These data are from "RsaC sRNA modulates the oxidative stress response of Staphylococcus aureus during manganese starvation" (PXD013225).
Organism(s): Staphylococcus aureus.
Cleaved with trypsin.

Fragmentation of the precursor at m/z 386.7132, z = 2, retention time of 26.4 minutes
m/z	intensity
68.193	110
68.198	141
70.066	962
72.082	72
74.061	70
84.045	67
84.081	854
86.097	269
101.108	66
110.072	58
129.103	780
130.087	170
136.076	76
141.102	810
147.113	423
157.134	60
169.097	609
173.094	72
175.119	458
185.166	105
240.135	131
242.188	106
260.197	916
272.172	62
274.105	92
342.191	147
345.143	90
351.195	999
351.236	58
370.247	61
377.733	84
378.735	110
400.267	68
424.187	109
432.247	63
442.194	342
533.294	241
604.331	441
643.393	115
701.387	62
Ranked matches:
* APATGDLK (0.99)
PTMs: none
Formula: C33H57N9O12
Precursor error: -1.1 ppm
Explained intensity: 83%
Bonds covered: 6 of 7
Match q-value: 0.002
Termini: one end was not made by the enzyme
Order not shown by the fragments: G5-D6
Fragment annotation:
| m/z | ion |
|---|---|
| 70.066 | immonium P |
| 74.061 | immonium T |
| 84.081 | immonium K-17 |
| 86.097 | immonium L/I |
| 101.108 | immonium K |
| 129.103 | y_1-18 |
| 130.087 | y_1-17 |
| 141.102 | a_2 |
| 147.113 | y_1 |
| 169.097 | b_2 |
| 173.094 | int(AT) |
| 240.135 | b_3 |
| 242.188 | y_2-18 |
| 260.197 | y_2 |
| 274.105 | int(TGD) |
| 342.191 | y_7-18^2 |
| 345.143 | int(ATGD) |
| 351.195 | y_7^2 |
| 432.247 | y_4 |
| 442.194 | int(PATGD) |
| 533.294 | y_5 |
| 604.331 | y_6 |
| 701.387 | y_7 |